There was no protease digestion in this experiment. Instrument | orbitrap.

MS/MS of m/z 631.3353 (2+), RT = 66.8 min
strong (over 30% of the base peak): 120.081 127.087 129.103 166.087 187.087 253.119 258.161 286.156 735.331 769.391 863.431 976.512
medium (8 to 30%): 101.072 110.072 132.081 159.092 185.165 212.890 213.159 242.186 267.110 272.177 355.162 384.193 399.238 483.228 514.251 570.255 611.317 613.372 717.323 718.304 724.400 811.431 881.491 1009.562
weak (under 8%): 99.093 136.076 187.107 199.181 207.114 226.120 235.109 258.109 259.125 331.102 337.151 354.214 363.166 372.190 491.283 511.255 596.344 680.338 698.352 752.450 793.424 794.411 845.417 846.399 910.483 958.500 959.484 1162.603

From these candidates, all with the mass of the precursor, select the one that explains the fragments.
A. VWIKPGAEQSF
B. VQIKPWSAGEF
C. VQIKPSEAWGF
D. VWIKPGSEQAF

Choose A, VWIKPGAEQSF. Count the b and y ions that match: 11 for A, 3 for B, 2 for C and 7 for D.

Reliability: very strong, 99%
Peak annotations:
imm Q 101.072
imm F 120.081
imm W 159.092
y1 166.087
int(PGA) 226.120
y2-H2O 235.109
int(IK) 242.186
y2 253.119
int(EQ) 258.109
a2 258.161
b2 286.156
int(KPGA) 354.214
int(PGAE) 355.162
y3-H2O 363.166
b3 399.238
int(PGAEQS) 570.255
y7-H2O 717.323
y7-NH3 718.304
y7 735.331
b7 752.450
y8-H2O 845.417
y8-NH3 846.399
y8 863.431
b8 881.491
y9-H2O 958.500
y9-NH3 959.484
y9 976.512
b9 1009.562
y10 1162.603